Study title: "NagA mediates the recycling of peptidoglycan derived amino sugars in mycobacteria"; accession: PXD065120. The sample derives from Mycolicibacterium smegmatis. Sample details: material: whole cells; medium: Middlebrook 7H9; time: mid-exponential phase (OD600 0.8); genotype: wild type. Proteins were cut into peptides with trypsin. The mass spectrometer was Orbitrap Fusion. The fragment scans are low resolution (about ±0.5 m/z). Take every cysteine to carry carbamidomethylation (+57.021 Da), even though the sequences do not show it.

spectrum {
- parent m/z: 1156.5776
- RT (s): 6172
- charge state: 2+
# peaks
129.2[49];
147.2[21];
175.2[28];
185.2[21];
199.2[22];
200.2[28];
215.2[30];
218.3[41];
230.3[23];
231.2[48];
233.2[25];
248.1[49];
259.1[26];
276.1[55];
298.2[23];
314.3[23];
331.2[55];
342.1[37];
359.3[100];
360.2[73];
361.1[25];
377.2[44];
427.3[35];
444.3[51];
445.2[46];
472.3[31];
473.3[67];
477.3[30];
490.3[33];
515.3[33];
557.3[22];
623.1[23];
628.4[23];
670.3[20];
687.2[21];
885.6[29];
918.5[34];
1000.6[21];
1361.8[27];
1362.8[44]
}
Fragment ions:
mz,ion
147.2,y1
218.3,y2
331.2,y3
444.3,y4
515.3,y5
628.4,y6
885.6,y8
1000.6,y9
1361.8,y12
276.1,b2
377.2,b3
490.3,b4
129.2,y1-18
200.2,y2-18
314.3,y3-17
427.3,y4-17
259.1,b2-17
359.3,b3-18
472.3,b4-18
473.3,b4-17
248.1,a2
Peptide: QFTLMTNDPTYDEQLALLAK
Conf.: 0.99
Molecular formula: C103H162N24O34S
Precursor error: +0.0 ppm
Bond coverage: 12 of 19
Taxon: Mycolicibacterium smegmatis
Precursor neutral mass: 2311.141 Da
Residues the ladder does not order: Q1-F2, M5-D8, P9-Y11, E13-Q14